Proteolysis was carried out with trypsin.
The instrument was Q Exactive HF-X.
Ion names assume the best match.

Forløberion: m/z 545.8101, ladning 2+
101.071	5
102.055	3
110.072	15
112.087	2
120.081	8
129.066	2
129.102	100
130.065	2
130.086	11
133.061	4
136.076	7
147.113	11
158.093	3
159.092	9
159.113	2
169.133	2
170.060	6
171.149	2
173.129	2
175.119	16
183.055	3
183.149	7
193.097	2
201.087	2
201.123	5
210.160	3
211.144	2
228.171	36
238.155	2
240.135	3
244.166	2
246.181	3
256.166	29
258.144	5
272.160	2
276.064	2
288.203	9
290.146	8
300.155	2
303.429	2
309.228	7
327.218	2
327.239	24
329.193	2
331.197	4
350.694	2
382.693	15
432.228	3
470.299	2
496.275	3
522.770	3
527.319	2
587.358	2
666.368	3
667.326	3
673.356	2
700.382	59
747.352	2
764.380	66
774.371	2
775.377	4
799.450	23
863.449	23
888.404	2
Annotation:
112.087 imm(R-17)
158.093 y1-17
175.119 y1
210.160 b2-18
211.144 b2-17
228.171 b2
288.203 y2
309.228 b3-18
327.239 b3
350.694 y6-64^2+
382.693 y6^2+
432.228 y7^2+
496.275 y8^2+
667.326 y5
700.382 y6-64
747.352 y6-17
764.380 y6
799.450 y7-64
863.449 y7
Top hit: VKVPM[+15.9949]MTLR
Confidence in the match: 50%
Alternatives: VKVPMM[+15.9949]TLR (50%)
The site of the modification is ambiguous.
Neutral mass: 1089.606 Da